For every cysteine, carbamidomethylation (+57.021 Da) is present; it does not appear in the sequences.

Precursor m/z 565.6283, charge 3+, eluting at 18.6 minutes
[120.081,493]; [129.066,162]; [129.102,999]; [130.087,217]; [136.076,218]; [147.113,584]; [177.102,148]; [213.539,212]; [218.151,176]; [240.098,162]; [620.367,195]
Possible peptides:
#1 QQNAEKGFTASTTLAK	uncertain
Marked peaks: y1 147.113 | y2 218.151 | y6 620.367 | y1-H2O 129.102 | y1-NH3 130.087 | b2-NH3 240.098 | immonium F 120.081

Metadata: Biological source: Microbacterium sp. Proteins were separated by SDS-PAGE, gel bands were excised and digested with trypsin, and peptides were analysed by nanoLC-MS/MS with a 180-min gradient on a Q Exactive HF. Experimental condition: strain: HG3. enzyme=trypsin. The instrument in this experiment was Q Exactive HF.